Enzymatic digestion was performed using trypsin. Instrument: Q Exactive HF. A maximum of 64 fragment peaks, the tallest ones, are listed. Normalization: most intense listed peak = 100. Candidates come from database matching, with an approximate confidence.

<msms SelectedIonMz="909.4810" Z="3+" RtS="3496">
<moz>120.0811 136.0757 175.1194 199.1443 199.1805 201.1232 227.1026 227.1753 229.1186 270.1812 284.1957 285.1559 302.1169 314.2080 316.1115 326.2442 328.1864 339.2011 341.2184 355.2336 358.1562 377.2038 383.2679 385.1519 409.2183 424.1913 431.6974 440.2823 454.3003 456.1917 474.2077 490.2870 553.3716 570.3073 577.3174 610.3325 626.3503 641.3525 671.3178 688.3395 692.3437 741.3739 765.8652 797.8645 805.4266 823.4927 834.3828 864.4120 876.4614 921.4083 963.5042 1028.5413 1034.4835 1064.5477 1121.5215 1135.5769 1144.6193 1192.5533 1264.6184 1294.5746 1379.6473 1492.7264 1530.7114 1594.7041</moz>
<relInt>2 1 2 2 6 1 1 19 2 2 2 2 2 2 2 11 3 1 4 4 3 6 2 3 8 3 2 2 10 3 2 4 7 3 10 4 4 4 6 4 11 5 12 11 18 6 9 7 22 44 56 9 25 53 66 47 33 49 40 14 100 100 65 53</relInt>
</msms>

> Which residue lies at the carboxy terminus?
Arginine (R).

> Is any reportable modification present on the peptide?
Yes, specifically oxidation on M15.

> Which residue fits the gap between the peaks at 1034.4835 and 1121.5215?
That is a gap of 87.0380, so it matches serine (S) (residue mass 87.0320).

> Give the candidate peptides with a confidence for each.
  VVALAVVNGLPVPGM(ox)TASLSYFDAYR | almost certain

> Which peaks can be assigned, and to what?
  120.08 imm F
  136.08 imm Y
  175.12 y1
  199.14 b2
  270.18 b3
  284.20 internal-VAL
  285.16 internal-NGL
  302.12 internal-PGM(ox)
  355.23 internal-VALA
  383.27 b4
  409.22 y3
  454.30 b5
  553.37 b6
  671.32 y5
  765.87 y14-CH4SO^2+
  797.86 y14^2+
  823.49 b9
  834.38 y6
  876.46 y25^3+
  921.41 y7
  1034.48 y8
  1121.52 y9
  1192.55 y10
  1530.71 y14-CH4SO
  1594.70 y14